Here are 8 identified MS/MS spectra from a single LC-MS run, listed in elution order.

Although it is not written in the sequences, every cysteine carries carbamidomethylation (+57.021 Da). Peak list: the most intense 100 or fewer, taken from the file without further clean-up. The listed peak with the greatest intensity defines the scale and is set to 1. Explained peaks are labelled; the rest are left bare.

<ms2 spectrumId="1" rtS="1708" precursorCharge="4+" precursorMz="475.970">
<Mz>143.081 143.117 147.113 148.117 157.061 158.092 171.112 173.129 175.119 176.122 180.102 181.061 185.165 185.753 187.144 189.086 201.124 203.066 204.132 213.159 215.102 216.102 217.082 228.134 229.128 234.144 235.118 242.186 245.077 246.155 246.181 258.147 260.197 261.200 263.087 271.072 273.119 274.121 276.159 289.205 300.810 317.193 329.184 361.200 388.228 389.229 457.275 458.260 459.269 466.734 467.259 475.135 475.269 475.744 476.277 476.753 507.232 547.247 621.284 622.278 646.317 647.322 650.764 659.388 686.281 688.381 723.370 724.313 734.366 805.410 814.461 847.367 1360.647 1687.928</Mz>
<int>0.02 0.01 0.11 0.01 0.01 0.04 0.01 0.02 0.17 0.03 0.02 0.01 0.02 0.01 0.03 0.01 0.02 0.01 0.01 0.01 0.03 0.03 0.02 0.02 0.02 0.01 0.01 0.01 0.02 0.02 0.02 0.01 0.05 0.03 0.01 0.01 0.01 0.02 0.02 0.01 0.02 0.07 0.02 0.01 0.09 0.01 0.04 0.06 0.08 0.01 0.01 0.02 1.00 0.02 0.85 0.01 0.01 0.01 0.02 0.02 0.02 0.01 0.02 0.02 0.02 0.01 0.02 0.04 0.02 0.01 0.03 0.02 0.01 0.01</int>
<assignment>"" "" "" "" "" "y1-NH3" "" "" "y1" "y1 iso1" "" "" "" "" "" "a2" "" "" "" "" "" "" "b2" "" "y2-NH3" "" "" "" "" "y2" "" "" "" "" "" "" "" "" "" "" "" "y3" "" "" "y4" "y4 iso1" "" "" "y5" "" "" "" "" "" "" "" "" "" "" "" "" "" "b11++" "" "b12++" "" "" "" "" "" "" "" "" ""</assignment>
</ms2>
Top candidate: TDSECRPHSTEAAAAAAR - good, 90%
Explained intensity: 17% | Backbone bonds with an ion: 8 of 17

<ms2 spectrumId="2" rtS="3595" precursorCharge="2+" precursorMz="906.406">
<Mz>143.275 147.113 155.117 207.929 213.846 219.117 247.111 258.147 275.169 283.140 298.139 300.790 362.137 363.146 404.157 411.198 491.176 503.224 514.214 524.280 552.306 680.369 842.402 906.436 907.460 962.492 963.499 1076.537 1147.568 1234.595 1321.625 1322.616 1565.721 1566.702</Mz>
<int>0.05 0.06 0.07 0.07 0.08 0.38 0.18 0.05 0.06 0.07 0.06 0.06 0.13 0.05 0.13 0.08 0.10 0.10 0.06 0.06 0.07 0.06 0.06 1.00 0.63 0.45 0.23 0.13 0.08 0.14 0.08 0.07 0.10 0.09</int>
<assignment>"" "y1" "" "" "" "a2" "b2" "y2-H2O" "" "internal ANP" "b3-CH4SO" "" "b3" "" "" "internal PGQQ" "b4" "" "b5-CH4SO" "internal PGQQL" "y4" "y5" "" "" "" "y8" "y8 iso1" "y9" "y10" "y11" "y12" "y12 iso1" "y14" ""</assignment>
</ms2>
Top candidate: M(ox)VDESSANPGQQLYEK - good, 90%
Explained intensity: 52% | Backbone bonds with an ion: 10 of 15

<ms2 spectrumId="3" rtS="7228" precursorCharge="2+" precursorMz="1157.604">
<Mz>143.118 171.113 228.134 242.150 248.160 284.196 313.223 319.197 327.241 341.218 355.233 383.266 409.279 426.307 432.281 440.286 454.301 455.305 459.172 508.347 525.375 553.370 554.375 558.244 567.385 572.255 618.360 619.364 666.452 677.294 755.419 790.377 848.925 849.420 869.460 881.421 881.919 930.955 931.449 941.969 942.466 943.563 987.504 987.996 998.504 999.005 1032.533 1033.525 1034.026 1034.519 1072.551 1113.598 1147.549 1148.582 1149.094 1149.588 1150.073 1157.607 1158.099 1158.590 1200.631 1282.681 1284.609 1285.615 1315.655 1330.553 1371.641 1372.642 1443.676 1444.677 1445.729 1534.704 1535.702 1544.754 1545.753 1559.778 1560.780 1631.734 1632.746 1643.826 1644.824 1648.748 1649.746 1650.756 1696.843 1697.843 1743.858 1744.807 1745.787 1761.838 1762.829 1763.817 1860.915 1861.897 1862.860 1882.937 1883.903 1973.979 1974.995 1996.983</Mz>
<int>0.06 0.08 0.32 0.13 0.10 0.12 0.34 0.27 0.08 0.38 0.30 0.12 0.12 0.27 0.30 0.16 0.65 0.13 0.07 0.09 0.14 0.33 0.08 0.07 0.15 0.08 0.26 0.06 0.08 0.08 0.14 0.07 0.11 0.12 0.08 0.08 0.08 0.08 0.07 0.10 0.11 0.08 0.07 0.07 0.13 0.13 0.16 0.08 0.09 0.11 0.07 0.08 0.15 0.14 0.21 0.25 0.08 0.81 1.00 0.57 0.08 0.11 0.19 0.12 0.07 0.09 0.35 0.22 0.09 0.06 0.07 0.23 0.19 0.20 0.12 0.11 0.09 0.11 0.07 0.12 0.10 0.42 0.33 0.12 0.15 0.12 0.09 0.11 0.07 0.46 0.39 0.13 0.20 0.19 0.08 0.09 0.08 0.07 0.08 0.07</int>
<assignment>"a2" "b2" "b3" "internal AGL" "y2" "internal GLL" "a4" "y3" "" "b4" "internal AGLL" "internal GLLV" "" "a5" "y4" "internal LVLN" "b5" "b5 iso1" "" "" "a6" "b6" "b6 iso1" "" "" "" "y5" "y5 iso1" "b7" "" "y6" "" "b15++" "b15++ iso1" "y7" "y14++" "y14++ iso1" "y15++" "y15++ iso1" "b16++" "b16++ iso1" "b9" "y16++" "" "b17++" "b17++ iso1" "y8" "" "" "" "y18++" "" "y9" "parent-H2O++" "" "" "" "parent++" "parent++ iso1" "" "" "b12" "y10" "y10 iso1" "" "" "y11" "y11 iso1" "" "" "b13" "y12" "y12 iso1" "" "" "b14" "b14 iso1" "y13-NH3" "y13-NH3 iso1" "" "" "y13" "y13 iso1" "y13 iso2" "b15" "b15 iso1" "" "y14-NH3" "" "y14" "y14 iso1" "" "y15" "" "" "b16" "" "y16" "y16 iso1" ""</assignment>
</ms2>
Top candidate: VAGLLVLNYSHDYNHWLATK - firm, 99%
Explained intensity: 76% | Backbone bonds with an ion: 17 of 19
Another precursor seems to contribute: IEDDVVVTQDSPLILSADCPK [z=2] - b5 at 572.255, y6 at 677.294, y7 at 790.377, y10 at 1113.598, y11 at 1200.631, y12 at 1315.655, y14 at 1544.754, y15 at 1643.826

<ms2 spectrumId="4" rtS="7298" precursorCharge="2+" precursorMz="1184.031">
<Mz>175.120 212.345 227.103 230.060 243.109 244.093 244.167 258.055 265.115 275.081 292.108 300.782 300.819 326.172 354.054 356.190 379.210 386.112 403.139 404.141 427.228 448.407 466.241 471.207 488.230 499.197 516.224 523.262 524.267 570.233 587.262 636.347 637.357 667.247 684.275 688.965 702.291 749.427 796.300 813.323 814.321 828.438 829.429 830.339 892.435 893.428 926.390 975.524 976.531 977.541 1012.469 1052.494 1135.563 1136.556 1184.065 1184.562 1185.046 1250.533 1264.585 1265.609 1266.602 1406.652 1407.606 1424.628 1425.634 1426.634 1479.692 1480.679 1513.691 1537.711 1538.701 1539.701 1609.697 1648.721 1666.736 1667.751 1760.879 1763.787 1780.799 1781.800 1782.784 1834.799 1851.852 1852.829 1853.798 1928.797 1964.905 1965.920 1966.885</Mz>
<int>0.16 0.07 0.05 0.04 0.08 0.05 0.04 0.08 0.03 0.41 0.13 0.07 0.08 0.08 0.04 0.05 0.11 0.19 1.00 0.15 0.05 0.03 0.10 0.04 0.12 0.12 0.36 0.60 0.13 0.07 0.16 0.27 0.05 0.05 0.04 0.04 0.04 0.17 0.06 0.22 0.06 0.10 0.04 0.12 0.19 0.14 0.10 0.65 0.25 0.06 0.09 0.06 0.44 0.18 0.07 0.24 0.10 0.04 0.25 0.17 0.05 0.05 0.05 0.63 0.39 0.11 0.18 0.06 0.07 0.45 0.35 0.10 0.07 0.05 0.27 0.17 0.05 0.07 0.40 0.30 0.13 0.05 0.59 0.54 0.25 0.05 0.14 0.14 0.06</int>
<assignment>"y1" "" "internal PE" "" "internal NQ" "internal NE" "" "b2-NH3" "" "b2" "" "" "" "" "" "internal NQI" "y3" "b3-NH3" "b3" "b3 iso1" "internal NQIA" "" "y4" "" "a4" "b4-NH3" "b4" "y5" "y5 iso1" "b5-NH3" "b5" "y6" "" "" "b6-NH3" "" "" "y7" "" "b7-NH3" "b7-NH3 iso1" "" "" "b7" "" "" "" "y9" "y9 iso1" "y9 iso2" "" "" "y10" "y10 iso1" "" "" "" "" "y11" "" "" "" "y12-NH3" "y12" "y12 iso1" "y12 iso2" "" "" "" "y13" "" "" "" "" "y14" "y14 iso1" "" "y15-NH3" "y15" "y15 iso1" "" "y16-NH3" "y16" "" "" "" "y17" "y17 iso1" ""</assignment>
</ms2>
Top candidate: CNQIANELCECPELLGSGFR - firm, 99%
Explained intensity: 71% | Backbone bonds with an ion: 16 of 19

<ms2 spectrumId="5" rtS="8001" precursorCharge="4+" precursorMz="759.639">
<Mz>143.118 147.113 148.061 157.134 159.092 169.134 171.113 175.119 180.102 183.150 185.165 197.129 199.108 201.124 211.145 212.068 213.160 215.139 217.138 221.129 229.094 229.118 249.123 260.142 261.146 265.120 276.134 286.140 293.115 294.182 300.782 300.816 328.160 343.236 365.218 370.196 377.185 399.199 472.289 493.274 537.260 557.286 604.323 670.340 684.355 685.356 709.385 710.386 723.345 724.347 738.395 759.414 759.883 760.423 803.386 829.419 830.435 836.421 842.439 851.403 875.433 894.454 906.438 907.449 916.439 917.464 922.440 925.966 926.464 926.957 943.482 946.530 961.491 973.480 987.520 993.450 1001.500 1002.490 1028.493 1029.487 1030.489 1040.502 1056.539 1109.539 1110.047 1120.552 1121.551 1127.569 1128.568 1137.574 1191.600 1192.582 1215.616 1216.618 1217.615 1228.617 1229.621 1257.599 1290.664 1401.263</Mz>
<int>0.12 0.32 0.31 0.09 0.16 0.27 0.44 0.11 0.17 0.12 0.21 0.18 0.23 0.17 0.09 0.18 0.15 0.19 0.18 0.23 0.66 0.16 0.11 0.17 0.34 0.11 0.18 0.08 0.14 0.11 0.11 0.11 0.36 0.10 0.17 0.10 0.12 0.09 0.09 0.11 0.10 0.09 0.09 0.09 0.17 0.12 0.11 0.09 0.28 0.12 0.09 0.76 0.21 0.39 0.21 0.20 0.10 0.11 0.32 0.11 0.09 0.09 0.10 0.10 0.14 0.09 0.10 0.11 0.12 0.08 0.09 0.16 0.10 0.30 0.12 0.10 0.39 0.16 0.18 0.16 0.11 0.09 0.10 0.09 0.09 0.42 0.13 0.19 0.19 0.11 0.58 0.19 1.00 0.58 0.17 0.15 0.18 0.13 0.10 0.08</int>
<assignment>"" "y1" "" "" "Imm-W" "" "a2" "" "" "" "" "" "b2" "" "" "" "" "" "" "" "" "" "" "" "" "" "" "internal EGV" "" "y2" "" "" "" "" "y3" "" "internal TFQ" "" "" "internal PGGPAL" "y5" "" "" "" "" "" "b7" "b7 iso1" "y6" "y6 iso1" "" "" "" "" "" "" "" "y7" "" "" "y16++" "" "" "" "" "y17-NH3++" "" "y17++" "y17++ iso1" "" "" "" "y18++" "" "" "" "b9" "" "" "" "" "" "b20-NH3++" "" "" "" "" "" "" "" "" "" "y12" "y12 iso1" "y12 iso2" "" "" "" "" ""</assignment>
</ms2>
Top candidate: TPPKEGVYELATFQMKPGGPALWGDAFK - good, 90%
Explained intensity: 29% | Backbone bonds with an ion: 13 of 27
Another precursor seems to contribute: NNVAFMSYFLQGK [z=2] - b2 at 229.094, b3 at 328.160, b4 at 399.199, y7 at 842.439, y8 at 973.480, y9 at 1120.552

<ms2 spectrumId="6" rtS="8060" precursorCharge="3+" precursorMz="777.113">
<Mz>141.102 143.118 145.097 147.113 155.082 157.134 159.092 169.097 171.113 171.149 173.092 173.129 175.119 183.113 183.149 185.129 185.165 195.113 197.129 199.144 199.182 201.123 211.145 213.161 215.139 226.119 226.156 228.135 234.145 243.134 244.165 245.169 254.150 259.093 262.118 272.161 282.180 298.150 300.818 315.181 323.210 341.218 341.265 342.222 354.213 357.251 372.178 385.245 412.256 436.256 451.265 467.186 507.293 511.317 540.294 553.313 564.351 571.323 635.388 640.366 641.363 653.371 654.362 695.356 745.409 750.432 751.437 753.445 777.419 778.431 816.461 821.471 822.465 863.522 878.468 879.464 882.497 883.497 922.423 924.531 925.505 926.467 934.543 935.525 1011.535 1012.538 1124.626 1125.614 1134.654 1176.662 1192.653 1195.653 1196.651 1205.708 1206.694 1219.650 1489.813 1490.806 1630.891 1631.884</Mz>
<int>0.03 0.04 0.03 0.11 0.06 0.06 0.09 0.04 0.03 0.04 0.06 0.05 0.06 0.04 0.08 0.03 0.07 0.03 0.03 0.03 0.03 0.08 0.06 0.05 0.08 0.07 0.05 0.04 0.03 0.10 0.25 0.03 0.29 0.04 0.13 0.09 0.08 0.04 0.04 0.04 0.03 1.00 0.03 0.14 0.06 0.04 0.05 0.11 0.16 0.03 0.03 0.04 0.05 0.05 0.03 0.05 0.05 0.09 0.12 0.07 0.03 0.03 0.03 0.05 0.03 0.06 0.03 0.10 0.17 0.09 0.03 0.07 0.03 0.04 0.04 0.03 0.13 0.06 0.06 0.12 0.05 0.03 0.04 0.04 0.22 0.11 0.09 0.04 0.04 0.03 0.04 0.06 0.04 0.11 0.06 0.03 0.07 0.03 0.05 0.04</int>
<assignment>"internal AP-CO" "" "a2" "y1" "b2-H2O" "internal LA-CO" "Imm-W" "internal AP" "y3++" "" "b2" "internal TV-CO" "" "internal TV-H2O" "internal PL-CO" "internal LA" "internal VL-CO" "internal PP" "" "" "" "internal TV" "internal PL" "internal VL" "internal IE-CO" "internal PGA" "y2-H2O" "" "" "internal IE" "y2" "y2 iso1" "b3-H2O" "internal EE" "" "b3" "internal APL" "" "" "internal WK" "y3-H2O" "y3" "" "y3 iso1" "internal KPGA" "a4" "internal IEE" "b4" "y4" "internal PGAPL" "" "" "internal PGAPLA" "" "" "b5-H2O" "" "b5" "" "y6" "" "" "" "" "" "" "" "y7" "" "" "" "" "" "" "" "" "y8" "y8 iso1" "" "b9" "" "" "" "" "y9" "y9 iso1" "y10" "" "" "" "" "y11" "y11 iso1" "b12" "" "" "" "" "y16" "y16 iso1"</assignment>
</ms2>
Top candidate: ATVLWKPGAPLAIEEIEVAPPK - firm, 99%
Explained intensity: 71% | Backbone bonds with an ion: 16 of 21

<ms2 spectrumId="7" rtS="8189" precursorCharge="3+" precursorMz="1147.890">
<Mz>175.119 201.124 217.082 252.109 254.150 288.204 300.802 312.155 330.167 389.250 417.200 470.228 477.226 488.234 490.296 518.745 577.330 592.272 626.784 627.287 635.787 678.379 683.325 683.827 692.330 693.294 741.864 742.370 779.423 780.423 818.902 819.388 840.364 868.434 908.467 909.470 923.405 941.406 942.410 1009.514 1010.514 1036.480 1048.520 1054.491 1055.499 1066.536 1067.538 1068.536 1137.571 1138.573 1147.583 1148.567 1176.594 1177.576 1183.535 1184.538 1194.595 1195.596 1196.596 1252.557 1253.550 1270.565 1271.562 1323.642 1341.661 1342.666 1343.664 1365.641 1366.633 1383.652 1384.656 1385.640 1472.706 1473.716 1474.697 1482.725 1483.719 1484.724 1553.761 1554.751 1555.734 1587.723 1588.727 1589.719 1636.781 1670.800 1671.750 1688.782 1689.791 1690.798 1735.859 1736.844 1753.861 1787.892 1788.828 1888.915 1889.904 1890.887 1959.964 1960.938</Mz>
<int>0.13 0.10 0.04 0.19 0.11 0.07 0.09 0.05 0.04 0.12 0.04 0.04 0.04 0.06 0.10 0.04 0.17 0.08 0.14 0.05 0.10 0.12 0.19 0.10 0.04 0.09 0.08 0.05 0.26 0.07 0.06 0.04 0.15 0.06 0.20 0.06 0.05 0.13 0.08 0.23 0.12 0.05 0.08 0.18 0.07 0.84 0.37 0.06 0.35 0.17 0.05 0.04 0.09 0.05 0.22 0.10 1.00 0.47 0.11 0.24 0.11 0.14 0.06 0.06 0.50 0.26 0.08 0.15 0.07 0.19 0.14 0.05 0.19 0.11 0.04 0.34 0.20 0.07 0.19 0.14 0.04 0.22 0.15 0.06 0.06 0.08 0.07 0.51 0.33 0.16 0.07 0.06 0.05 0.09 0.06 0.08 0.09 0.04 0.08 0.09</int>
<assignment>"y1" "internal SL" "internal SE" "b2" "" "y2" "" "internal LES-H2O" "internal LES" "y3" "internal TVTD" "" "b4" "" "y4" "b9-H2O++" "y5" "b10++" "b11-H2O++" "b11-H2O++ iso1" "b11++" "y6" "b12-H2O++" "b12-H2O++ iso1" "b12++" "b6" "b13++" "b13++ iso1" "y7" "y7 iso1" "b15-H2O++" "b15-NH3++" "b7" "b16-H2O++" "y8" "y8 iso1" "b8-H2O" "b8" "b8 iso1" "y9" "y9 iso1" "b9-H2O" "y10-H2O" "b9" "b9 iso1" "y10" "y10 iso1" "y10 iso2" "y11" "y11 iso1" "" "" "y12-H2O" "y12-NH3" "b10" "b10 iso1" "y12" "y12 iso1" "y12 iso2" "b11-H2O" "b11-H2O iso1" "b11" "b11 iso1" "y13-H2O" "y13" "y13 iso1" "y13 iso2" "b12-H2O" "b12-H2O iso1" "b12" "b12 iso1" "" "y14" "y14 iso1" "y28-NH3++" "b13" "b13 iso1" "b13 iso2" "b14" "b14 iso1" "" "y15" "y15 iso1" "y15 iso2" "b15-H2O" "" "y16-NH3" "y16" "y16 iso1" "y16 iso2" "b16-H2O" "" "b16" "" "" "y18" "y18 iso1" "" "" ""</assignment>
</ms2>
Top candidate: HNPQSEFTLESLVATVTDMFGAGTETTSTTLR - firm, 99%
Explained intensity: 93% | Backbone bonds with an ion: 27 of 31

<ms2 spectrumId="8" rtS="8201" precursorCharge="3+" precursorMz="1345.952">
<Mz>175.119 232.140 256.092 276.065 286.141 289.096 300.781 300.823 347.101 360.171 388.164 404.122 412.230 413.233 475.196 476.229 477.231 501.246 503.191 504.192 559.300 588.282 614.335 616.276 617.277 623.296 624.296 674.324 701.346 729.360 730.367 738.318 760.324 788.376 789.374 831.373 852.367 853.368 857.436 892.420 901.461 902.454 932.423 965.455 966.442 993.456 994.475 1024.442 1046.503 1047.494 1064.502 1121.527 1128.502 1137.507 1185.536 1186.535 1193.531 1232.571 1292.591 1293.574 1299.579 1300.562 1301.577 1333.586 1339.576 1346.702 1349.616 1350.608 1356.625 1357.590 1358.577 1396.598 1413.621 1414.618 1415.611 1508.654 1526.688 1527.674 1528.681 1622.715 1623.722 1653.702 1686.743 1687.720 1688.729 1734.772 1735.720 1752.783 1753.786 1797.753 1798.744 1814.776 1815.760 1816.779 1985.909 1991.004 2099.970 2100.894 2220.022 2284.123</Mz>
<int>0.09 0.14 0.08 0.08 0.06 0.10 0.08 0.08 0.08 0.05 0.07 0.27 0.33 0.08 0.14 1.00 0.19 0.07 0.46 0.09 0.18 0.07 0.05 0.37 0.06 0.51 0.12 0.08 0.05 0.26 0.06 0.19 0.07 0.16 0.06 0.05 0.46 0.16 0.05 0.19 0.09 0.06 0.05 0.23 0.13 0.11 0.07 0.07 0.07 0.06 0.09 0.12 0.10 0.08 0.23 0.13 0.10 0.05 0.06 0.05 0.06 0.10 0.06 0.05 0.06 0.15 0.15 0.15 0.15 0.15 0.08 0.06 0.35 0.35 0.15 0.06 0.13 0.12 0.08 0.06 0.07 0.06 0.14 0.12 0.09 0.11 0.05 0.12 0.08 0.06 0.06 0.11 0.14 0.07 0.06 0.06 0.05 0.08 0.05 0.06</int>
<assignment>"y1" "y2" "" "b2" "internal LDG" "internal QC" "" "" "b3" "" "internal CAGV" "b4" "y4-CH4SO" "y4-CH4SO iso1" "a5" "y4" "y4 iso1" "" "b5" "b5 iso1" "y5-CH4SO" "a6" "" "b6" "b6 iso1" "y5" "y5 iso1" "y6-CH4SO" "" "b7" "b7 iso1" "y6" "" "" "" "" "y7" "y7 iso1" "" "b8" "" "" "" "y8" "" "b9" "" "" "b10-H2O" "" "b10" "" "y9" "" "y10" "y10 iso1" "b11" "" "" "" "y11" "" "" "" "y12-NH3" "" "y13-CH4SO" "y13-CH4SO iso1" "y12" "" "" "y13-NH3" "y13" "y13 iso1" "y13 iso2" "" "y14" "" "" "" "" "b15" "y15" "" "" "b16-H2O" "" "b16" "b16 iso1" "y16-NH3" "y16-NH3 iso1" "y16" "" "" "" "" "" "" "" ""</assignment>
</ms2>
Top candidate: DCAGVILYTAECATQVALDGIQCLGGNGYINDFPM(ox)GR - firm, 99%
Explained intensity: 72% | Backbone bonds with an ion: 27 of 36

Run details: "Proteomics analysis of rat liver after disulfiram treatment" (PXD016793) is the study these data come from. Organism of origin: Rattus norvegicus. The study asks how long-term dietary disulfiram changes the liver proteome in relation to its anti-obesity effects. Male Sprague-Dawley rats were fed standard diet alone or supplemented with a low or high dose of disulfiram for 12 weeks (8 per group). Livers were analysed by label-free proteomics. Liver homogenized in sodium deoxycholate buffer, reduced/alkylated (TCEP, chloroacetamide), trypsin digested, SDB-RPS StageTip cleanup; nanoLC C18 120 min gradient, Q Exactive HF-X DDA top20 HCD positive mode; MaxQuant LFQ. Sample details: strain: Sprague-Dawley; material: liver; treatment: none (standard diet alone); dose: 0 mg/kg body weight; medium: standard diet; time: 12 weeks. The sample was digested using trypsin. The spectra were recorded with HCD fragmentation.